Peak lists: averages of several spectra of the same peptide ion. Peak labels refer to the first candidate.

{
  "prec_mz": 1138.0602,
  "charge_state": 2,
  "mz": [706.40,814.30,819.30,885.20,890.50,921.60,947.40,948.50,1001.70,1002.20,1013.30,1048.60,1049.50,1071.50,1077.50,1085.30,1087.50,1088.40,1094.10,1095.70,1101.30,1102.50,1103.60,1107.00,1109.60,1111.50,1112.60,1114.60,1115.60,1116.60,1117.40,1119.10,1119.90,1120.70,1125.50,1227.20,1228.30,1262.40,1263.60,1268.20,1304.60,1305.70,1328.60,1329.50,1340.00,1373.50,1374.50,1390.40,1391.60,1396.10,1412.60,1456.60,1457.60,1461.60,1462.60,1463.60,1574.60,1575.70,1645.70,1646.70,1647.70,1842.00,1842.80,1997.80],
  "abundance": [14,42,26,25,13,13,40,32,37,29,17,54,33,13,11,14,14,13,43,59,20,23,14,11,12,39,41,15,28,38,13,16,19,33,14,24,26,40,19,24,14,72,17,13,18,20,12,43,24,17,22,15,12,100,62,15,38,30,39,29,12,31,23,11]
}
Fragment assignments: y6+ (706.40), y7+ (819.30), y8+ (890.50), y9+ (947.40), y10+ (1048.60), y12+ (1262.40), y13+ (1390.40), y14+ (1461.60), y15+ (1574.60), y16+ (1645.70), y18+ (1842.00), y18++ (921.60), y19++ (1001.70), b7+ (814.30), b8+ (885.20), b9+ (1013.30), b12+ (1328.60), b14+ (1456.60), b19+ (1997.80), y13-NH3+ (1373.50), y10+ iso1 (1049.50), y12+ iso1 (1263.60), b12+ iso1 (1329.50), y13-NH3+ iso1 (1374.50), y13+ iso1 (1391.60), b14+ iso1 (1457.60), y14+ iso1 (1462.60), y15+ iso1 (1575.70), y16+ iso1 (1646.70), y18+ iso1 (1842.80)
Ranked matches: {"LC(cam)C(cam)PVALAQDVTGALEDALMK": "99%"}
Elemental formula: C96H163N25O32S3; Matched intensity: 53%; Cleavages seen: 13 of 20

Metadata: In terms of species, the sample is from Rattus norvegicus. How were the ions fragmented? By CID. Fragment m/z values are accurate only to about 0.5.